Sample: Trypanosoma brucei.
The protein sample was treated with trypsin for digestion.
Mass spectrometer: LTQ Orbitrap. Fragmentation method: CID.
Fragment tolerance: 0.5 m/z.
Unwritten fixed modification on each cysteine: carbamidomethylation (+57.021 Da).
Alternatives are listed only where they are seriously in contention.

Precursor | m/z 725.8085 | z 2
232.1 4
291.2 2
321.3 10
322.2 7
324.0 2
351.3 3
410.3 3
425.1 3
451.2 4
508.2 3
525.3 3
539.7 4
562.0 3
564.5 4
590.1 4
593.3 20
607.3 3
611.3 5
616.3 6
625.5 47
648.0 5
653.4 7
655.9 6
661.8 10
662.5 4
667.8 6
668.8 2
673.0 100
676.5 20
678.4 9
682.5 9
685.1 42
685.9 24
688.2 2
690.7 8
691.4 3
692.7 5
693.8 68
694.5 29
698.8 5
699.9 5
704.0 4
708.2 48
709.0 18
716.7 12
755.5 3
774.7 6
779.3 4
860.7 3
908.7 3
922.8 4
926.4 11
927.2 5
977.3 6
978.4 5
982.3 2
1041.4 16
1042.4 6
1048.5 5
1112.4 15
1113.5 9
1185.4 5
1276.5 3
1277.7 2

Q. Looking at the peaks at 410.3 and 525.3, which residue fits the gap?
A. Difference 115.0, in line with aspartate (D) (residue mass 115.0).

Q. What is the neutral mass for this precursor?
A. It comes to 1449.602 Da, via (m/z − 1.00728) × 2.

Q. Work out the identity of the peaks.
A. y3 at 451.2, y5 at 678.4, y6 at 779.3, y7 at 926.4, y8 at 1041.4, y9 at 1112.4, y10++ at 625.5, y11++ at 682.5, b4 at 410.3, b5 at 525.3, b11 at 1276.5, b3-H2O at 321.3, b5-NH3 at 508.2, b9-H2O at 982.3, precursor-H2O++ at 716.7, y7 isotope at 927.2, y8 isotope at 1042.4, y9 isotope at 1113.5, b11 isotope at 1277.7

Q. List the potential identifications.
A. SNHADM[+15.9949]TNLM[+15.9949]ER, 0.99

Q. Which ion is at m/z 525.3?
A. m/z 525.3 is due to b5, that is, the first 5 residues (SNHAD), charge 1+.

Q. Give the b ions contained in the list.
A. b4, b5 and b11.

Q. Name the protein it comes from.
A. Aminopeptidase, putative (Tb11.02.4440, Q385B0), residues 455 to 466.